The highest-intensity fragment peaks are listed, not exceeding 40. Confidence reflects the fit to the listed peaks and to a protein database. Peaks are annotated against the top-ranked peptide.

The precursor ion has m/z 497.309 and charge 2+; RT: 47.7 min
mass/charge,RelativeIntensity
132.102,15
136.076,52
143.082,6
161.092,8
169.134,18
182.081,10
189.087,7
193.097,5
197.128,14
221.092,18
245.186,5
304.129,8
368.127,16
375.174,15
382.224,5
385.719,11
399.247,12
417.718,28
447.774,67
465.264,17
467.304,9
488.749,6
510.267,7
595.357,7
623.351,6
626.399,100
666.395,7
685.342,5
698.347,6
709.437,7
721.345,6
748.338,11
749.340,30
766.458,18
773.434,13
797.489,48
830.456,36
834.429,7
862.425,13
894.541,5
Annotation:
132.102: y1 +L
797.489: y7
399.247: y7++
894.541: y8 +P
447.774: y8++
197.128: b2 +VP
169.134: a2
595.357: int. PQKLQ
666.395: int. PQKLQA
Best candidate: VPPQKLQAL, fairly high
Modifications: none
Molecular formula: C46H80N12O12
Calculated monoisotopic mass: 992.6019 Da
Share of listed intensity explained: 28%
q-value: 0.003
Organism: Homo sapiens
Looks chimeric with: YGM(ox)PRQIL, 2+, precursor 497.26. Ions: b2 221.092, y2 245.186, b3 368.127, y5 626.399, b6 749.340, y6 773.434, y7 830.456, b7 862.425

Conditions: Sample organism: Homo sapiens. Keep in mind that nobody digested this sample with a protease before measuring it. Fragmentation by HCD; spectra measured on Orbitrap Fusion Lumos.